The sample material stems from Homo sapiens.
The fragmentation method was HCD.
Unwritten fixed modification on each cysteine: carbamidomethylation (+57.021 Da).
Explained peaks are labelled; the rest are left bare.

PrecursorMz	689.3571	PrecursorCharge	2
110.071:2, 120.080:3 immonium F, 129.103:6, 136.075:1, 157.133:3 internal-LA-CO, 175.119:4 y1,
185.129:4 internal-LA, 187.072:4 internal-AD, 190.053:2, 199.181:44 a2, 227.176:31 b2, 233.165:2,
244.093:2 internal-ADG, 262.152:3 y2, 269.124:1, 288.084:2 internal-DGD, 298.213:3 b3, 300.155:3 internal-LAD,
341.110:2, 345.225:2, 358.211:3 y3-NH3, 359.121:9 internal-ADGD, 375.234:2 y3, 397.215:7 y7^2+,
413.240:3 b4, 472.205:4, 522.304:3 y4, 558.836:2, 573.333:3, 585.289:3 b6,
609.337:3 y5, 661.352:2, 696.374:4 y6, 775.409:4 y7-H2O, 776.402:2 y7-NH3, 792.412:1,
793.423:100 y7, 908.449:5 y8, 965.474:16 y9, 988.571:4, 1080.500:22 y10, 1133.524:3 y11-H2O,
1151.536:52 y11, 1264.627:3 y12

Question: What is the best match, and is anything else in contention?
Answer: ILADGDPSSFLSR
Confidence: very high, 99%